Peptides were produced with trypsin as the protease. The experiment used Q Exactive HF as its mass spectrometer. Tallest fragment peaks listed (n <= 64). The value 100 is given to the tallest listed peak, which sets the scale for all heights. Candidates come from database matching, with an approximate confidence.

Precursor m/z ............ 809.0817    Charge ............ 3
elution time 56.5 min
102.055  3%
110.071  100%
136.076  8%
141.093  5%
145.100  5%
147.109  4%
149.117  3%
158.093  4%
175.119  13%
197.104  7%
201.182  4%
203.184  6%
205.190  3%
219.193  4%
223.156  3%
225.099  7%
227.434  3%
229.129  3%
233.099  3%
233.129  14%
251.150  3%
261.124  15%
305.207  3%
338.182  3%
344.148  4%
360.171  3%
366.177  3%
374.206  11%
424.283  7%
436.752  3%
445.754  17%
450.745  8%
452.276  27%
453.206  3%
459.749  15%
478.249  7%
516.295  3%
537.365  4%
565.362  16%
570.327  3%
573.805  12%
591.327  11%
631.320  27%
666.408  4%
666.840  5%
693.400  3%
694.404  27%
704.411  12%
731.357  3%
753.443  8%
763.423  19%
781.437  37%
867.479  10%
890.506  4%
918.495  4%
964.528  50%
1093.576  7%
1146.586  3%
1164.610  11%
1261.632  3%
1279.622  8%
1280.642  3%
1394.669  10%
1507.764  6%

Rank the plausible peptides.
[+304.2054]-FLESHLDDAEPYLLTMAR [99%]

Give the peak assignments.
102.055 -> immonium E; 110.071 -> immonium H; 136.076 -> immonium Y; 158.093 -> y1-NH3; 175.119 -> y1; 197.104 -> int SH-CO; 223.156 -> int HL-CO; 225.099 -> int SH; 229.129 -> y2-NH3; 233.129 -> int PY-CO; 251.150 -> int HL; 261.124 -> int PY; 338.182 -> int SHL; 360.171 -> y3-NH3; 366.177 -> int HLD; 374.206 -> int PYL; 424.283 -> a1; 450.745 -> b5-H2O(2+); 452.276 -> b1; 453.206 -> int SHLD; 459.749 -> b5(2+); 478.249 -> y4; 516.295 -> b6(2+); 537.365 -> a2; 565.362 -> b2; 573.805 -> b7(2+); 591.327 -> y5; 631.320 -> b8(2+); 666.408 -> a3; 666.840 -> b9(2+); 694.404 -> b3; 704.411 -> y6; 731.357 -> b10(2+); 753.443 -> a4; 763.423 -> b4-H2O; 781.437 -> b4; 867.479 -> y7; 890.506 -> a5; 918.495 -> b5; 964.528 -> y8; 1093.576 -> y9; 1146.586 -> y10-H2O; 1164.610 -> y10; 1261.632 -> b8; 1279.622 -> y11; 1394.669 -> y12; 1507.764 -> y13

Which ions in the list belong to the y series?
y1, y4, y5, y6, y7, y8, y9, y10, y11, y12 and y13.

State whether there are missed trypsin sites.
Zero.

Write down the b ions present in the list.
b1, b2, b3, b4, b5, b6, b7, b8, b9 and b10.